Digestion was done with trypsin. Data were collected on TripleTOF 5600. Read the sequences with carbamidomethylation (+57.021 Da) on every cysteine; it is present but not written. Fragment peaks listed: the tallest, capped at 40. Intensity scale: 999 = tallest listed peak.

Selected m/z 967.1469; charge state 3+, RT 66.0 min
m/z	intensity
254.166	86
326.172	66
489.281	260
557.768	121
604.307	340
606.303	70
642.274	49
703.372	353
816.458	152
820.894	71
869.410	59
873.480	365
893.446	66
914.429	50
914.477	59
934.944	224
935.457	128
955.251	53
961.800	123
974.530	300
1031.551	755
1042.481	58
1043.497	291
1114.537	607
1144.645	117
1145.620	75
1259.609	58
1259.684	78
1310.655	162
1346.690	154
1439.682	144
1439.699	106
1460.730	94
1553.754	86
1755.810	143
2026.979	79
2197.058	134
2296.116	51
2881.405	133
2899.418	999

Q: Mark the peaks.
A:
489.281	y4
604.307	y5 +D
703.372	y6 +V
816.458	y7 +L
873.480	y8 +G
974.530	y9 +T
1031.551	y10 +G
1144.645	y11 +L
1259.684	y12 +D
1346.690	y13 +S
1460.730	y14 +N
893.446	y17++ +PVE
254.166	b2 +RP
1043.497	b9
1114.537	b10 +A
557.768	b10++
606.303	b11++ +P
1310.655	b12 +V
1439.699	b13 +E
1553.754	b14 +N
820.894	b15++ +S
1755.810	b16 +D
934.944	b17++ +L
2026.979	b19 +GT
1042.481	b20++ +G
2197.058	b21 +L
2296.116	b22 +V
869.410	b16-H2O++
2899.418	precursor
326.172	internal-PVE
642.274	internal-PVENSD

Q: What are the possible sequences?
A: RPGPPM[Oxidation]YVEAPVENSDLGTGLVDSNIR [99%]

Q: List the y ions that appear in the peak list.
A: y4, y5, y6, y7, y8, y9, y10, y11, y12, y13, y14 and y17.

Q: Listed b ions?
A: b2, b9, b10, b11, b12, b13, b14, b15, b16, b17, b19, b20, b21 and b22.

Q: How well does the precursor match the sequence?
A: m/z calculated: 967.1467. Resulting error: +0.2 ppm.

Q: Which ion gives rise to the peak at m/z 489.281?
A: The signal at m/z 489.281 corresponds to y4, namely the last 4 residues (SNIR), charge 1+.